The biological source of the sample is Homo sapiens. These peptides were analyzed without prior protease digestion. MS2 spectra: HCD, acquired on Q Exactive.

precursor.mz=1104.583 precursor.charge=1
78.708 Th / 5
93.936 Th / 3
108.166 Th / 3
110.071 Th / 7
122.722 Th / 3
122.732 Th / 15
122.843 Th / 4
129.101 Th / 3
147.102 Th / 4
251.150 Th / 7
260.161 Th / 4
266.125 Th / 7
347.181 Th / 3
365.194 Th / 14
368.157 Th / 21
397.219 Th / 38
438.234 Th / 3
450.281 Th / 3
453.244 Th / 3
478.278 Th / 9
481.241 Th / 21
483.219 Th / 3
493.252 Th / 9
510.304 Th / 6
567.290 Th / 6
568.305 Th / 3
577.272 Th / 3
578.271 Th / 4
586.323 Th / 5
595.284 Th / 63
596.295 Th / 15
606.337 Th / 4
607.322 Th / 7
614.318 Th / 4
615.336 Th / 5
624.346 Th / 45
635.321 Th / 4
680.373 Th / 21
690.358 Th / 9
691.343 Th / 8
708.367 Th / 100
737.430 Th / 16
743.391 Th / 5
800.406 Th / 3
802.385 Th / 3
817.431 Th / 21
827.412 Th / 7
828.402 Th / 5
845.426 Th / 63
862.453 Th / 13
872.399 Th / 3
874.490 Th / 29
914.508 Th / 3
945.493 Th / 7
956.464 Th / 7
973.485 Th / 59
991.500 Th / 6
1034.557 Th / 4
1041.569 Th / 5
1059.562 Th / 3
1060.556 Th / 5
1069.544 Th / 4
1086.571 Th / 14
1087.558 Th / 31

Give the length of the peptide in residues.
Number of residues: 9.

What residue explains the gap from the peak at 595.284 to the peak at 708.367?
Between the peaks lies a gap of 113.083, matching leucine or isoleucine (L/I), for which the residue mass is 113.084.

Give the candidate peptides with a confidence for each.
TEHINIHQL
Reliability: 99%

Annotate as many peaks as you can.
260.16  y2
397.22  y3
510.30  y4
624.35  y5
737.43  y6
874.49  y7
368.16  b3
481.24  b4
595.28  b5
708.37  b6
845.43  b7
973.49  b8
607.32  y5-NH3
577.27  b5-H2O
690.36  b6-H2O
691.34  b6-NH3
827.41  b7-H2O
828.40  b7-NH3
956.46  b8-NH3
453.24  a4
567.29  a5
680.37  a6
817.43  a7
945.49  a8
1086.57  parent-H2O
1087.56  parent-NH3
251.15  internal HI
266.13  internal HQ
365.19  internal HIN
478.28  internal HINI
493.25  internal NIHQ
110.07  imm. H

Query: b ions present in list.
b3, b4, b5, b6, b7 and b8.

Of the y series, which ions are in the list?
y2, y3, y4, y5, y6 and y7.

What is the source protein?
Hematopoietic lineage cell-specific protein (HCLS1, P14317), residues 49 to 57.

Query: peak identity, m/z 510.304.
The peak at m/z 510.304 comes from y4, that is, the last 4 residues (IHQL), charge 1+.